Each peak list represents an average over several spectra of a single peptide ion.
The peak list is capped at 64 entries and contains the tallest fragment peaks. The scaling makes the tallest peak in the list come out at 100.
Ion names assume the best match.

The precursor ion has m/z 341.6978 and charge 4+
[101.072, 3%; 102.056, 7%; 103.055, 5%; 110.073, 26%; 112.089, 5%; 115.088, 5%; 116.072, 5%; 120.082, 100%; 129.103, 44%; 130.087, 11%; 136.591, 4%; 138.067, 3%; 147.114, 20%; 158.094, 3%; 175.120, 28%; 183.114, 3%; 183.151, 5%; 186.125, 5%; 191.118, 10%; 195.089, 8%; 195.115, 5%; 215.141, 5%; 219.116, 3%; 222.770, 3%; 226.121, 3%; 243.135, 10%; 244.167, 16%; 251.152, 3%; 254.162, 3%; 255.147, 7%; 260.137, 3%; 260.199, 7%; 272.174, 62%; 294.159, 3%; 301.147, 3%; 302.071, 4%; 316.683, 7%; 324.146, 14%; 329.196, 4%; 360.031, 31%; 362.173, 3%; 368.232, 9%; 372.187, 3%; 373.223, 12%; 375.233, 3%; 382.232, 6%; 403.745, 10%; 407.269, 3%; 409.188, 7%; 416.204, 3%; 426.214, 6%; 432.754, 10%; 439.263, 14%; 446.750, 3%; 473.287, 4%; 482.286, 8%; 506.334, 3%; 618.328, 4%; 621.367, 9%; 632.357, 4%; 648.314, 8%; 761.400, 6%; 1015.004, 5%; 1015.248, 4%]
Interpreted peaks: 272.174: y2, 175.120: y1, 110.073: Imm-H, 373.223: y3, 195.089: b2, 316.683: b6-18^2, 409.188: b4, 102.056: Imm-E, 382.232: b7^2, 112.089: Imm-R-17, 632.357: b6-18, 136.591: y2^2, 294.159: b3, 446.750: b8^2, 158.094: y1-17, 254.162: y2-18, 260.137: b5-18^2
Peptide candidates:
  HGVDKLLEVTPR, probability 0.99
Mods: none
Molecular formula: C60H102N18O18
Theoretical neutral mass: 1362.7619 Da
Share of listed intensity explained: 30%
From protein: Protein HemY (hemY, P0ACB7)
Organism: Escherichia coli

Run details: Biological source: Escherichia coli. These are HCD spectra.